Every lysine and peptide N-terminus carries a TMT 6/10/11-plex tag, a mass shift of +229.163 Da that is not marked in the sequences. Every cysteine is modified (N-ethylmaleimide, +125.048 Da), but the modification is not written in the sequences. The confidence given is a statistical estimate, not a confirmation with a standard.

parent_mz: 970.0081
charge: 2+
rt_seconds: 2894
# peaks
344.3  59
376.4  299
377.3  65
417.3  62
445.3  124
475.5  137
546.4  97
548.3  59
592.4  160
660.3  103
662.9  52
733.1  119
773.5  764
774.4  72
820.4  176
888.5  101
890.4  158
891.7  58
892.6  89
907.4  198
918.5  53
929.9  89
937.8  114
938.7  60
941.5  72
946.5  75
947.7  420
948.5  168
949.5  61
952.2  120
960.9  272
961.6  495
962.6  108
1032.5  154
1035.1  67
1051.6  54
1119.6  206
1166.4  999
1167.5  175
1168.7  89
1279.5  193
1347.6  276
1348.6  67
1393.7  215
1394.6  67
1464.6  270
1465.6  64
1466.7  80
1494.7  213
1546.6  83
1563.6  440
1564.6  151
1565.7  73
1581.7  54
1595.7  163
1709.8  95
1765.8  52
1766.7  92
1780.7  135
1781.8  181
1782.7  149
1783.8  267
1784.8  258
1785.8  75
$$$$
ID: NTFCSGSDLNAVK 0.99
Molecular formula: C78[13C]8H137N19[15N]2O27S | Theoretical neutral mass: 1937.9923 Da | Mass error: +4.8 ppm | Explained intensity: 64% | Cleavages seen: 11 of 12 | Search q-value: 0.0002 | Source protein: Ethylmalonyl-CoA decarboxylase (Echdc1, Q9D9V3) | Residues: 124-136 | Species: Mus musculus | Order taken from the database: G6-S7
Marked peaks:
| m/z | ion |
|---|---|
| 344.3 | b1 |
| 376.4 | y1 |
| 377.3 | y1 13C |
| 417.3 | a2 |
| 445.3 | b2 |
| 475.5 | y2 |
| 546.4 | y3 |
| 592.4 | b3 |
| 660.3 | y4 |
| 773.5 | y5 |
| 774.4 | y5 13C |
| 820.4 | b4 |
| 888.5 | y6 |
| 890.4 | b5-NH3 |
| 907.4 | b5 |
| 946.5 | b6-H2O |
| 960.9 | parent-H2O^2+ |
| 1032.5 | y8 |
| 1051.6 | b7 |
| 1119.6 | y9 |
| 1166.4 | b8 |
| 1167.5 | b8 13C |
| 1279.5 | b9 |
| 1347.6 | y10 |
| 1348.6 | y10 13C |
| 1393.7 | b10 |
| 1394.6 | b10 13C |
| 1464.6 | b11 |
| 1465.6 | b11 13C |
| 1494.7 | y11 |
| 1546.6 | b12-NH3 |
| 1563.6 | b12 |
| 1564.6 | b12 13C |
| 1595.7 | y12 |

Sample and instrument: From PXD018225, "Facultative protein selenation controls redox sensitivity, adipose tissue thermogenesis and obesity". The biological source of the sample is Mus musculus. Proteins were digested with trypsin. Instrument = LTQ Orbitrap Velos; fragmentation = CID. Fragments were measured at unit resolution, so match them within 0.5 m/z.